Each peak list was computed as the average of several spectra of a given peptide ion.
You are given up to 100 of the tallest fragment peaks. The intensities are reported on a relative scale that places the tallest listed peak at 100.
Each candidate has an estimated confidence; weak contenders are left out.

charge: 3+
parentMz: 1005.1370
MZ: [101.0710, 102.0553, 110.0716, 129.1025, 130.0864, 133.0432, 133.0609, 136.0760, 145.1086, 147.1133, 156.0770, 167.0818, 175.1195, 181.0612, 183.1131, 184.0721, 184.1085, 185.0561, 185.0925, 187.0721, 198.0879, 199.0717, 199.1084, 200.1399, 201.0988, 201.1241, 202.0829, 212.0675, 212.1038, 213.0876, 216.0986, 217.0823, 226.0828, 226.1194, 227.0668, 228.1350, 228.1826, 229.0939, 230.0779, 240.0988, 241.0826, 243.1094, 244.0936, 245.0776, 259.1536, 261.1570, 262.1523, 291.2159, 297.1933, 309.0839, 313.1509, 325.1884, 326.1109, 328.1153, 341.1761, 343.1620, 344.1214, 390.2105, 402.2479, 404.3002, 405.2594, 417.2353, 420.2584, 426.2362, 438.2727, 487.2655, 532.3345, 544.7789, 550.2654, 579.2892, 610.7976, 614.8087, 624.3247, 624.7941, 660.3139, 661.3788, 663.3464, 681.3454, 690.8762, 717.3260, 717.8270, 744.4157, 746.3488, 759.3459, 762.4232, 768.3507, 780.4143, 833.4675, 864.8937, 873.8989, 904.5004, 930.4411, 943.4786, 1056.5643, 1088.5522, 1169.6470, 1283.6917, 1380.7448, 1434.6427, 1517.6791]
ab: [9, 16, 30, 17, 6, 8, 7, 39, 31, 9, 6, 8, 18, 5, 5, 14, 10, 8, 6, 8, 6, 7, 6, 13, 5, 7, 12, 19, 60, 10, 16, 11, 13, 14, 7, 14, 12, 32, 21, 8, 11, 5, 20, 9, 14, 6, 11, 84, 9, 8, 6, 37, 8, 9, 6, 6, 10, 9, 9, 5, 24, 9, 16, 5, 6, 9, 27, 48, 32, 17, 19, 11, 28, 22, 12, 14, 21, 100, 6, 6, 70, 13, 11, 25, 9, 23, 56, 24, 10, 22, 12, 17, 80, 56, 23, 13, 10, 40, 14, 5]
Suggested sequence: [+144.1021]-K[+144.1021]DETAAS[+79.9663]DC[+57.0215]ADTPNILYVGPHQSR
P(correct): 0.99
Could also be: nothing close
Explained intensity: 64%
Residues whose order the peaks leave open: K1-D2, S7-T12, P20-H21
Interpreted peaks: 175.1195 is y1, 262.1523 is y2, 390.2105 is y3, 624.3247 is y5, 681.3454 is y6, 341.1761 is y6++, 780.4143 is y7, 943.4786 is y8, 1056.5643 is y9, 1169.6470 is y10, 1283.6917 is y11, 1380.7448 is y12, 690.8762 is y12++, 532.3345 is b2, 661.3788 is b3, 762.4232 is b4, 833.4675 is b5, 417.2353 is b5++, 904.5004 is b6, 744.4157 is b4-H2O, 487.2655 is b7-H3PO4++, 1088.5522 is b8-H3PO4, 544.7789 is b8-H3PO4++, 624.7941 is b9-H3PO4++, 660.3139 is b10-H3PO4++, 1434.6427 is b11-H3PO4, 717.8270 is b11-H3PO4++, 768.3507 is b12-H3PO4++, 873.8989 is b14-H3PO4++, 930.4411 is b15-H3PO4++, 184.1085 is int. PN-CO, 187.0721 is int. AD, 198.0879 is int. QS-H2O, 199.0717 is int. DT-H2O, 199.1084 is int. TP, 200.1399 is int. NI-CO, 212.1038 is int. PN, 216.0986 is int. QS, 217.0823 is int. DT, 227.0668 is int. DE-H2O, 228.1350 is int. NI, 245.0776 is int. DE, 313.1509 is int. TPN, 325.1884 is int. PNI, 426.2362 is int. TPNI, 438.2727 is int. PNIL, 101.0710 is imm Q, 102.0553 is imm E, 110.0716 is imm H, 133.0432 is imm C(cam), 136.0760 is imm Y, 145.1086 is cleaved tag

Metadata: Sample species: Plasmodium falciparum. Frag. method: HCD.